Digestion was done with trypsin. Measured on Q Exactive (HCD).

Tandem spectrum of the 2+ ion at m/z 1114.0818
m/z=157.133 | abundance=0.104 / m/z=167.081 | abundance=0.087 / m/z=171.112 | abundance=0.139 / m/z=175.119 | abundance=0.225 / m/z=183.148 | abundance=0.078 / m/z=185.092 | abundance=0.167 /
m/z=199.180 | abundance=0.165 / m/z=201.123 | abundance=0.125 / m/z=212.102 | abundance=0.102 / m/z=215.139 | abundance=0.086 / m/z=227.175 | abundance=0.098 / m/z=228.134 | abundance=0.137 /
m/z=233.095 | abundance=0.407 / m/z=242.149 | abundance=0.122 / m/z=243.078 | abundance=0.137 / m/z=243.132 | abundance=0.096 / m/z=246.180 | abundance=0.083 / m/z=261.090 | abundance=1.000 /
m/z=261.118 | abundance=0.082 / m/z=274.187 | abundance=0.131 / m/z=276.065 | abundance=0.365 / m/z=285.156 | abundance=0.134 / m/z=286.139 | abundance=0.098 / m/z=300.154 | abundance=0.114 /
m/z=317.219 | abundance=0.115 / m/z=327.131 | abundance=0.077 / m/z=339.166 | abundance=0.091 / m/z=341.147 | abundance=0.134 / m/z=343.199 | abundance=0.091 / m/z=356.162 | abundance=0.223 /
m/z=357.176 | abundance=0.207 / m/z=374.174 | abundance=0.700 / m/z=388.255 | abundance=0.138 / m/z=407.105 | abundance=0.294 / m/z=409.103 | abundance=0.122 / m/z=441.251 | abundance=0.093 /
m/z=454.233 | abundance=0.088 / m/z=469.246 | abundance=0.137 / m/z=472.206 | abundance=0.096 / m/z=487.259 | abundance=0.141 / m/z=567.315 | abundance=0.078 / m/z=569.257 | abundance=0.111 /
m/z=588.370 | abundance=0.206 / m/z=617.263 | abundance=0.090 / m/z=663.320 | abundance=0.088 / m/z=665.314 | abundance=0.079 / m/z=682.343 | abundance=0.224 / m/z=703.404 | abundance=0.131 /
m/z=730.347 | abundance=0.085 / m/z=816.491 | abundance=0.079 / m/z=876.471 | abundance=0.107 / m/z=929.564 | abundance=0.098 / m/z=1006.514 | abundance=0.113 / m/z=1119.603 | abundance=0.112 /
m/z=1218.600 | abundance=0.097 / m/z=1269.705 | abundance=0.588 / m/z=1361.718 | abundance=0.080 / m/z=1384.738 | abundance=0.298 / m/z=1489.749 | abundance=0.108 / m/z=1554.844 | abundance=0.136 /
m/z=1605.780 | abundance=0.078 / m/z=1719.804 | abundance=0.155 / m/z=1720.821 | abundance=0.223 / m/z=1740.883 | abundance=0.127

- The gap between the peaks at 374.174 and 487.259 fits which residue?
  Taking the difference yields 113.085, in agreement with leucine or isoleucine (L/I), residue mass 113.084.

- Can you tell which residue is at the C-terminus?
  Lysine (K).

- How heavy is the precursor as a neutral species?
  In daltons, 2226.149, from (m/z − 1.00728) × 2.

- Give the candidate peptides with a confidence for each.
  {"EMLIADGIDPNELLN[Deamidated]SLAAVK": 0.99}

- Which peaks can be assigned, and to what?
  246.18 = y2, 317.22 = y3, 388.26 = y4, 588.37 = y6, 703.40 = y7, 816.49 = y8, 929.56 = y9, 1269.71 = y12, 1384.74 = y13, 1554.84 = y15, 1740.88 = y17, 261.09 = b2, 374.17 = b3, 487.26 = b4, 730.35 = b7, 243.08 = b2-H2O, 356.16 = b3-H2O, 469.25 = b4-H2O, 233.10 = a2, 171.11 = internal GI, 199.18 = internal LI-CO, 201.12 = internal SL, 212.10 = internal PN, 215.14 = internal EL-CO, 227.18 = internal LI, 242.15 = internal AAV, 243.13 = internal EL, 286.14 = internal DGI, 300.15 = internal IAD, 327.13 = internal DPN, 339.17 = internal NEL-H2O, 341.15 = internal PNE, 343.20 = internal SLAA, 357.18 = internal NEL, 454.23 = internal PNEL, 567.32 = internal PNELL, 682.34 = internal PNELLN[Deamidated]

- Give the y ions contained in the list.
  y2, y3, y4, y6, y7, y8, y9, y12, y13, y15 and y17.

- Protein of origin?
  DNA-binding protein H-NS (hns, P0ACG0), residues 63 to 83.